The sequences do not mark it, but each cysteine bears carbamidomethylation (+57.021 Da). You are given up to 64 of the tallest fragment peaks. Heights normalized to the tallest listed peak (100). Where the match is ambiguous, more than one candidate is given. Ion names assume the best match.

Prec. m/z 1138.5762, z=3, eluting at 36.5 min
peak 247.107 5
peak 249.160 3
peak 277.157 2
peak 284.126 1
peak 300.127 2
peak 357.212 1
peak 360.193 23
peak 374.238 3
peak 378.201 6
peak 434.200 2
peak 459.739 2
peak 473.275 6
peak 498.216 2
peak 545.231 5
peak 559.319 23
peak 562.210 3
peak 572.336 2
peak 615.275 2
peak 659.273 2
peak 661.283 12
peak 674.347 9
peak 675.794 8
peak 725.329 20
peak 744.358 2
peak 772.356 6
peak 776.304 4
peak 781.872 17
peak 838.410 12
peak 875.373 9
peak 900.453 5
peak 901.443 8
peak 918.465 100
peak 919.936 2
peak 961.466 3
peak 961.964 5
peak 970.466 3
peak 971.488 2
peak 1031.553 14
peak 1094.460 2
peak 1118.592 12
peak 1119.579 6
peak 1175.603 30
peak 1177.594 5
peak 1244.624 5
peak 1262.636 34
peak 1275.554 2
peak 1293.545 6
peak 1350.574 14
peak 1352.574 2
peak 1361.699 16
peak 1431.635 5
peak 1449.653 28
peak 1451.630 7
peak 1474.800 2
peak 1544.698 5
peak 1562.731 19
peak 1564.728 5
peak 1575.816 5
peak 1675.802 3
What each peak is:
300.127: int. GQN
357.212: y3-NH3
360.193: int. LYT-H2O
374.238: y3
378.201: int. LYT
459.739: y8++
545.231: int. PFDGQ
559.319: y5
562.210: b5
659.273: int. PFDGQN
661.283: b6
674.347: y6
776.304: b7
875.373: b8
900.453: y8-H2O
901.443: y8-NH3
918.465: y8
1031.553: y9
1118.592: y10
1175.603: y11
1244.624: y12-H2O
1262.636: y12
1275.554: b11-H2O
1293.545: b11
1350.574: b12
1361.699: y13
1431.635: b13-H2O
1449.653: b13
1474.800: y14
1544.698: b14-H2O
1562.731: b14
1575.816: y15
1675.802: b15
Interpretation: YDGPEVDVW(diox)SLGVILYTLVSGSLPFDGQNLK
Reliability: 0.85
Also possible: none of these - 0.15
PTMs: dioxidation on W9; Calculated mass: 3412.7079 Da; Error: -0.3 ppm; Bonds covered: 20 of 30; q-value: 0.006; Neutral mass: 3412.707 Da; Order taken from the database: Y1-E5, W9-L11, P24-F25, G27-Q28, N29-K31

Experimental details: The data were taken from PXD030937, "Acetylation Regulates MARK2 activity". Organism of origin: Homo sapiens. The sample: strain: 293A; material: immunopurified MARK2 gel band from transfected cells; genotype: MARK2-K82R (kinase inactive) overexpression. The digesting enzyme was trypsin. Measured on Q Exactive HF (HCD).